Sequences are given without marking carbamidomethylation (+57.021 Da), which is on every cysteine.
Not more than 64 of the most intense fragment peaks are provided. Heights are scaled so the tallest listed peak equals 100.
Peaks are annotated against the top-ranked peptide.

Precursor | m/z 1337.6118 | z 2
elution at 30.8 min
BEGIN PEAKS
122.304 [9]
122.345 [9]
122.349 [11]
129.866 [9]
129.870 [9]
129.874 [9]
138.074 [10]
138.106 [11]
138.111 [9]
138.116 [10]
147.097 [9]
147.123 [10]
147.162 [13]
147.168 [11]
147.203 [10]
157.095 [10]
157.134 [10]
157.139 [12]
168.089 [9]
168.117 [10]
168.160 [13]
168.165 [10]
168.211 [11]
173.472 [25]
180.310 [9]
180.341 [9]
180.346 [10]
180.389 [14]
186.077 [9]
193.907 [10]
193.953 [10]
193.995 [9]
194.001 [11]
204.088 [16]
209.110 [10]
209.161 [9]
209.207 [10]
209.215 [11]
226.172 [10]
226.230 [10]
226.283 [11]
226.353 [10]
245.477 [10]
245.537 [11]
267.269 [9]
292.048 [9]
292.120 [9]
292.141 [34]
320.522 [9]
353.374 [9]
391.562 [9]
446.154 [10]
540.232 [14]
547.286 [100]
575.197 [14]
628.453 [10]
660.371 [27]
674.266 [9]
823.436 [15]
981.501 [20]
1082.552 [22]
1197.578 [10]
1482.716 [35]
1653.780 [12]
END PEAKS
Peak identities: y5 = 547.286, y6 +L = 660.371, y7 +Y = 823.436, y9 +SA = 981.501, y10 +T = 1082.552, y11 +N(+0.98) = 1197.578, y14 +PTS = 1482.716, y16 +GN = 1653.780, b4 = 446.154, b5 +E = 575.197, b6 +V = 674.266
Best match: DTNDEVSLFGNPTSN(+0.98)TSAYLPSSTR
Estimated confidence: good
Chemical formula: C112H172N30O46 | Calculated mass: 2673.2042 Da | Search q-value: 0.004 | Species: Kuenenia stuttgartiensis | Residues the ladder does not order: D1-D4, S7-F9, G10-N11, P12-S14, S17-A18, P21-R25

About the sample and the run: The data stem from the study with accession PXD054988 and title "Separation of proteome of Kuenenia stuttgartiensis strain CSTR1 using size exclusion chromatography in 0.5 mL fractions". Sample: Candidatus Kuenenia stuttgartensis. Experimental condition: run type: fraction series; strain: CSTR1; material: cell extract; extract: size exclusion fraction F4 (0.5 mL); fraction: F4. The proteins underwent trypsin digestion. The mass spectrometer used was Orbitrap Fusion, with HCD as the fragmentation method.